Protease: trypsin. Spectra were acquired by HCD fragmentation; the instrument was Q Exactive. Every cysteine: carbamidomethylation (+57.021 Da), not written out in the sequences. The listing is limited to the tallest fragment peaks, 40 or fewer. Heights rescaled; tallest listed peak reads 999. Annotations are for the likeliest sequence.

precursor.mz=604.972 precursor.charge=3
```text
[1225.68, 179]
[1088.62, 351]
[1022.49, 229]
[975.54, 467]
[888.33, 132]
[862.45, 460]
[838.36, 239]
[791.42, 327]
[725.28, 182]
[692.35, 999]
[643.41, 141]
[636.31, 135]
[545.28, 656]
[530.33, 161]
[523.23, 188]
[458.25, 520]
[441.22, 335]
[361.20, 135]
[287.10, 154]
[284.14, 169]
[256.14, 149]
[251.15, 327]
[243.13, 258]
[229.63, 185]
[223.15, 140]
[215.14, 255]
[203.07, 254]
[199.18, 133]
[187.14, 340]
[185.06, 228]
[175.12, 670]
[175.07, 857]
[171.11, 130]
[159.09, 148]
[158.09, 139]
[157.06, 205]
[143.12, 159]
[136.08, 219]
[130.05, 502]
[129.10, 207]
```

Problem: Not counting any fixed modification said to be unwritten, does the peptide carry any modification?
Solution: Negative.

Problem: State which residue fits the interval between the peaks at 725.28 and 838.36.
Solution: With a residue mass of 113.08, leucine or isoleucine (L/I) matches the gap of 113.08.

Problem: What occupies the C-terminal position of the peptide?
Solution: R = arginine.

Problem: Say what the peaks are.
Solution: y1 +R at 175.12 | y2 +W at 361.20 | y3 +P at 458.25 | y3²⁺ at 229.63 | y4 +S at 545.28 | y5 +F at 692.35 | y6 +V at 791.42 | y7 +A at 862.45 | y8 +L at 975.54 | y9 +L at 1088.62 | y10 +H at 1225.68 | b2 +DS at 203.07 | b7 at 725.28 | b8 +L at 838.36 | b10 +LA at 1022.49 | y1-NH3 at 158.09 | y3-NH3 at 441.22 | b2-H2O at 185.06 | a2 at 175.07 | AV-CO internal at 143.12 | AV internal at 171.11 | HL-CO internal at 223.15 | HL internal at 251.15 | PW-CO internal at 256.14 | PW internal at 284.14 | GDN internal at 287.10 | imm. W at 159.09

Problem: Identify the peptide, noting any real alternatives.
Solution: DSGDNVHLLAVFSPWR - confident, 99%

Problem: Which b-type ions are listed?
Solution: b2, b7, b8 and b10.

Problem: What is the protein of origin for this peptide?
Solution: Uncharacterized protein YjaH (yjaH, P32681), residues 58 to 73.

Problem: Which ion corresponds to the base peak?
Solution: Peak m/z 692.35 -> y5: the last 5 residues (FSPWR), charge 1+.

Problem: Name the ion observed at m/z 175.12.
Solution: The ion y1 gives the peak at m/z 175.12; it corresponds to the last residue (R), charge 1+.